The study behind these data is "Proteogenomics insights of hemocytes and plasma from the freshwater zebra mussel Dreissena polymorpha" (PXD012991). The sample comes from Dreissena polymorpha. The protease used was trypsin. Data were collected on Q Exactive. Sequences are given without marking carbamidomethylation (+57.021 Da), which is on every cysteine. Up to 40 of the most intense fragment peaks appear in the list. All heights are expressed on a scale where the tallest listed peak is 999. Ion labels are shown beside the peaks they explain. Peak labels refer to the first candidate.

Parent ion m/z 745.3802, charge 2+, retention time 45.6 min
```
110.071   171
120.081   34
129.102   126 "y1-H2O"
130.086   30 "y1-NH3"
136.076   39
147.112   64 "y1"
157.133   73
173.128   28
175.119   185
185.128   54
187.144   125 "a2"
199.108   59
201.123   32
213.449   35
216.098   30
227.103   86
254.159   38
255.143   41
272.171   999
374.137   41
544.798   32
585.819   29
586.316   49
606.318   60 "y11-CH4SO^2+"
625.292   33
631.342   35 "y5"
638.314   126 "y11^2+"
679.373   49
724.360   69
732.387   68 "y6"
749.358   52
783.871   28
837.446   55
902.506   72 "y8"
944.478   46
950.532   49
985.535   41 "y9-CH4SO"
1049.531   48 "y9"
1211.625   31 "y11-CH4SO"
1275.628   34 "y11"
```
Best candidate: TLPEM[Oxidation]GLTQDQIK, high
Modifications: oxidation on M5
From protein: Pyruvate carboxylase (DPMN_097245, A0A9D4LCL5)
Residues: 375-387
Species: Dreissena polymorpha
Neutral mass: 1488.746 Da
Likely co-fragmented peptide: LASESHVIIHTVSISQAADPR/3 at m/z 744.40, with y1 175.119, b2 185.128, y2 272.171, b6 625.292, b7 724.360, b8 837.446, y9 944.478, b9 950.532